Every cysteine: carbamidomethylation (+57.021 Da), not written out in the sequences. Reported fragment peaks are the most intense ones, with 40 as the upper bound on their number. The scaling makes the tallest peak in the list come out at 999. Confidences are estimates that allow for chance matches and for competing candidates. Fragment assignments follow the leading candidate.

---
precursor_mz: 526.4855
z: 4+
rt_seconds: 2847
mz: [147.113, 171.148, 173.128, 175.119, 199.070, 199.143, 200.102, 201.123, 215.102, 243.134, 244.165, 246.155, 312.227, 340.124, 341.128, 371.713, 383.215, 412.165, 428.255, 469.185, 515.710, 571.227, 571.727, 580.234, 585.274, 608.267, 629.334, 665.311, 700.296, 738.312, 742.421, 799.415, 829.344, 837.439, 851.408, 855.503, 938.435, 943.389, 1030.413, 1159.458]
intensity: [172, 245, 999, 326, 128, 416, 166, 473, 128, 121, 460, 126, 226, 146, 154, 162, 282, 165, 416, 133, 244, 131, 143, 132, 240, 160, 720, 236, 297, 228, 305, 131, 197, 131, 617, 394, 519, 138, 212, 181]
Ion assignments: y1 +R at 175.12; y2 +A at 246.16; y3 +H at 383.22; y5 +SD at 585.27; y6 +D at 700.30; y7 +E at 829.34; y8 +N at 943.39; y9 +S at 1030.41; y9++ at 515.71; y10 +E at 1159.46; y10++ at 580.23; b2 +AQ at 200.10; y10-H2O++ at 571.23; y10-NH3++ at 571.73; int SDH at 340.12
Ranked matches:
#1 AQGLSSEASIESNEDSDHAR (0.99)
Modifications: none
Elemental formula: C82H131N27O38
Theoretical neutral mass: 2101.9148 Da
Error: -0.9 ppm
Backbone bonds with an ion: 10 of 19
Taxon: Mus musculus
Stretches of unproven order: A1-Q2, G3-I10, S16-D17
Likely interfering peptide: VVLIGGKPDR (2+, m/z 527.32): b2 at 199.14; b3 at 312.23; y6 at 629.33; y7 at 742.42; y8 at 855.50

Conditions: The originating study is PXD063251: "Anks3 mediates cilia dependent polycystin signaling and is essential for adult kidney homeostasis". Organism of origin: Mus musculus. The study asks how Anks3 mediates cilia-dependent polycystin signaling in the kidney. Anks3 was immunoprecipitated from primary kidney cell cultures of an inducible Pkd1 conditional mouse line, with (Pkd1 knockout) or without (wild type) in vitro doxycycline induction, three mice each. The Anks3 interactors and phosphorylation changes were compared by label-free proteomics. Recorded for this sample: strain: Pkd1 flox/flox; Pax8rtTA; TetOCre; material: primary kidney cell culture; extract: anti-Anks3 immunoprecipitate, 75 kDa gel band. The enzyme used for digestion was trypsin. Instrument used: Q Exactive Plus.